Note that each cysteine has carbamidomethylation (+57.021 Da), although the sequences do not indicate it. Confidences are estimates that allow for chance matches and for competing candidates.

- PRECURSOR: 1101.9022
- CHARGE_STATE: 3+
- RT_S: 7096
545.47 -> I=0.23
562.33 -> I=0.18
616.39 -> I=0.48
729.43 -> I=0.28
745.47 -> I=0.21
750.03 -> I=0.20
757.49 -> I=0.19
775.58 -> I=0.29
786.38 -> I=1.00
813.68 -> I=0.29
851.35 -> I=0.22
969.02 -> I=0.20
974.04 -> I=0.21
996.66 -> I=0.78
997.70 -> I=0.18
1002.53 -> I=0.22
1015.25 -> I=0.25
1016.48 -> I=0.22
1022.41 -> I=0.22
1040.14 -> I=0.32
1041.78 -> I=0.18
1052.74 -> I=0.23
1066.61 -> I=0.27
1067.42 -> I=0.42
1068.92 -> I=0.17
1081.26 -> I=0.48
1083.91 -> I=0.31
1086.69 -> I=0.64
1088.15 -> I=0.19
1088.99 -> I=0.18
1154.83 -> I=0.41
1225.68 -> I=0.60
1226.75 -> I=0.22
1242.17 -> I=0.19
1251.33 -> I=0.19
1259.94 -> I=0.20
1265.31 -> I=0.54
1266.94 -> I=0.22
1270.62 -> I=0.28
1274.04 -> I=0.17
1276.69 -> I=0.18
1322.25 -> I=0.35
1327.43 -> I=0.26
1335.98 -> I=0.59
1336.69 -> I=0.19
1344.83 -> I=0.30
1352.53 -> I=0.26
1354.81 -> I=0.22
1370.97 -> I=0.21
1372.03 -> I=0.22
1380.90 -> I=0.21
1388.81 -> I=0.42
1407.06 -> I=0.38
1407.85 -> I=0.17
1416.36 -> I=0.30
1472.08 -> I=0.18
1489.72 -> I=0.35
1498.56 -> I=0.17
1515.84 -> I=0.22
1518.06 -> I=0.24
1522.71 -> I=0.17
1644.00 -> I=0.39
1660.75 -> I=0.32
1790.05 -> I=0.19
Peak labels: y(5)+ 545.47, y(6)+ 616.39, y(7)+ 729.43, y(8)+ 786.38, y(10)+ 996.66, y(12)+ 1225.68, y(13)+ 1388.81, y(14)+ 1489.72, y(14)++ 745.47, y(16)+ 1660.75, y(24)++ 1265.31, y(25)++ 1322.25, y(27)++ 1472.08, y(28)++ 1522.71, b(6)+ 775.58, b(9)+ 1086.69, b(13)+ 1515.84, b(14)+ 1644.00, b(15)++ 851.35, b(18)++ 1040.14, b(20)++ 1154.83, b(22)++ 1259.94, b(24)++ 1344.83, b(28)++ 1518.06, b(6)-H2O+ 757.49, b(24)-H2O++ 1335.98, b(26)-H2O++ 1407.06, y(10)+ iso1 997.70, y(12)+ iso1 1226.75
Assignment: LFTYK[Label:13C(6)15N(2)]NPTLSQTIQGNTYDNPIGLAAGFDK[Label:13C(6)15N(2)] (99%)
Mods: a heavy SILAC label on K5 and a heavy SILAC label on K30
Bond coverage: 17 of 29
Source protein: Dihydroorotate dehydrogenase (quinone) (pyrD, A0A0H3KAP8)
Residues the ladder does not order: L1-F2, Y4-K5, P7-L9, S10-I13, D19-N20, P21-I22, A26-F28, D29-K30

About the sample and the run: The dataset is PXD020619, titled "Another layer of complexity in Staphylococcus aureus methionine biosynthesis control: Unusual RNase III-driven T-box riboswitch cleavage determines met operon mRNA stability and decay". Sample species: Staphylococcus aureus subsp. aureus str. Newman. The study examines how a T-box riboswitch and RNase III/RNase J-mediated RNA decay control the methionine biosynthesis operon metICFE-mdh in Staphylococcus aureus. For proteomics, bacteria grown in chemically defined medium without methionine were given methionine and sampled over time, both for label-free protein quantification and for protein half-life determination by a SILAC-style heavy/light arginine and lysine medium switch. Peptides were generated by digestion with trypsin. Fragmented by CID. Expect fragment mass errors of up to 0.5 m/z.